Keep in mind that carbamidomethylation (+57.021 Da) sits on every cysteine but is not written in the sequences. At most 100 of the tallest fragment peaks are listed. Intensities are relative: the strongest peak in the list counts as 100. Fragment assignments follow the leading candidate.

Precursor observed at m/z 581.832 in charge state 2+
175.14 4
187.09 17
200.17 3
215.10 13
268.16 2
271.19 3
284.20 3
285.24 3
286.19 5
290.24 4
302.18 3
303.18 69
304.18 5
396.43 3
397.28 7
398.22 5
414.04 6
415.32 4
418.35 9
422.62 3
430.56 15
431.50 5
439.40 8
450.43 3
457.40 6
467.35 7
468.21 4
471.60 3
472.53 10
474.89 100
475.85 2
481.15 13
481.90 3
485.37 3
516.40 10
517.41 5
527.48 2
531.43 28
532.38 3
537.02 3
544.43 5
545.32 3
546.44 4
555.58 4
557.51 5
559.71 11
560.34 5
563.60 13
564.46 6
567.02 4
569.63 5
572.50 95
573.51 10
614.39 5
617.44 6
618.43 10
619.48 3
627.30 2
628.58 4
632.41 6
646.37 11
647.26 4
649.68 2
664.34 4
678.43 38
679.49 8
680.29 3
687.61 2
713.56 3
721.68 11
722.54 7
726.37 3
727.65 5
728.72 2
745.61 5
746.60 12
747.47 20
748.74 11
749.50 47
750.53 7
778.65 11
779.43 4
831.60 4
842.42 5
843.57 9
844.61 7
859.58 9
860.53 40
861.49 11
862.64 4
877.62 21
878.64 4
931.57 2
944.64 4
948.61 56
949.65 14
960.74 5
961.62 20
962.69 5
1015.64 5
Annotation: y1 = 175.14; a2 = 187.09; b2 = 215.10; b3-H2O = 268.16; y2-H2O = 285.24; y2 = 303.18; b4-NH3 = 397.28; y3 = 418.35; y7^2 = 439.40; b5-H2O = 467.35; y8^2 = 474.89; b5 = 485.37; y4 = 531.43; y4 isotope = 532.38; precursor-H2O^2 = 572.50; b6-H2O = 614.39; b6 = 632.41; y5 = 678.43; y5 isotope = 679.49; b7 = 745.61; y6 = 749.50; y6 isotope = 750.53; b8-H2O = 842.42; b8-NH3 = 843.57; y7-H2O = 859.58; b8 = 860.53; b8 isotope = 861.49; y7 = 877.62; y7 isotope = 878.64; y8-NH3 = 931.57; y8 = 948.61; y8 isotope = 949.65
Possible identities: {"TIAQAFLDKR": "99%"}
PTMs: none
Monoisotopic mass: 1161.6506 Da
Explained intensity: 62%
From protein: S-ribosylhomocysteine lyase (luxS, A6QIX8)
Residues: 136-145
Taxon: Staphylococcus aureus
Neutral mass: 1161.649 Da
Order not fixed by the main ion series: T1-I2

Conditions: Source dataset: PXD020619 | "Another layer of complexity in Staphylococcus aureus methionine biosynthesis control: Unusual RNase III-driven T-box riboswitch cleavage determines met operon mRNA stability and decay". Taxon: Staphylococcus aureus subsp. aureus str. Newman. Proteolysis was carried out with trypsin. Ions fragmented via CID. Expect fragment mass errors of up to 0.5 m/z.